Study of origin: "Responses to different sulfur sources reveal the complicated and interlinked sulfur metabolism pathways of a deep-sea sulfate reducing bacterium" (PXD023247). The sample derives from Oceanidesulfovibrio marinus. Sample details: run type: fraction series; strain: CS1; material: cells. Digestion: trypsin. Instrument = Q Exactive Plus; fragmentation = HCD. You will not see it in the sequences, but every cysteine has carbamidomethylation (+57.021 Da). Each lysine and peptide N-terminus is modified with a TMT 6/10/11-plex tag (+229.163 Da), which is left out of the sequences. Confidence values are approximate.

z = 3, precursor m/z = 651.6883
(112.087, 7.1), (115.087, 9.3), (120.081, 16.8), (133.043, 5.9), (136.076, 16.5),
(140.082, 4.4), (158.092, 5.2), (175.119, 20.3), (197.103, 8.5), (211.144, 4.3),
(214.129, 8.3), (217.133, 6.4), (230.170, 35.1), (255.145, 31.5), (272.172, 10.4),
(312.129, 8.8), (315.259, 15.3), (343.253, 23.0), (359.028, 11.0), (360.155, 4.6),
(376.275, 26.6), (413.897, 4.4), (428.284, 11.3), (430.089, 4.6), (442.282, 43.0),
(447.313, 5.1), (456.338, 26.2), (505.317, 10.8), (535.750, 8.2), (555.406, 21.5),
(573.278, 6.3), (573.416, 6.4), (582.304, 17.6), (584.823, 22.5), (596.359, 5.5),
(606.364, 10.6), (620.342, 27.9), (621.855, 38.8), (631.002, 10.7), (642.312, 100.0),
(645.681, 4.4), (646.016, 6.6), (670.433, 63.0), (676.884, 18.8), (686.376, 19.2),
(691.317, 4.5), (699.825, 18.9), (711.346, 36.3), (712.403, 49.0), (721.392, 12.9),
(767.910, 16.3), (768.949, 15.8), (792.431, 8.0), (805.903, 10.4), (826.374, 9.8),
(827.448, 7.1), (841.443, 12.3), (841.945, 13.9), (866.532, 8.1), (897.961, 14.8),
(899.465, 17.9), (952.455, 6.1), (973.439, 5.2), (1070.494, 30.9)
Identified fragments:
y1 +R 175.119
y2 +P 272.172
y4 +YF 582.304
y5 +E 711.346
y6 +D 826.374
y7 +F 973.439
y8 +P 1070.494
y8 2+ 535.750
y10 2+ +GR 642.312
y11 2+ +N[Deamidated] 699.825
y13 2+ +LV 805.903
b1 +I 343.253
b2 +L 456.338
b3 +V 555.406
b4 +N[Deamidated] 670.433
b6 2+ +GR 442.282
b9 2+ +PFD 621.855
b10 2+ +E 686.376
b11 2+ +Y 767.910
b12 2+ +F 841.443
y1-NH3 158.092
y2-NH3 255.145
y11-NH3 2+ 691.317
b6-NH3 866.532
a1 315.259
parent-H2O 3+ 645.681
parent-NH3 3+ 646.016
int(GR) 214.129
int(PFD) 360.155
Imm-R-NH3 112.087
Imm-F 120.081
Imm-Y 136.076
tag ion 230.170
b12 2+ isotope 841.945
Proposed sequence: ILVN[Deamidated]GRPFDEYFPR
Confidence in the match: 99%
Modified residues: deamidation on N4
Formula: C89[13C]4H138N21[15N]O24
Calculated mass: 1952.0359 Da
Bond coverage: 12 of 13
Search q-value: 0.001
Taxon: Oceanidesulfovibrio marinus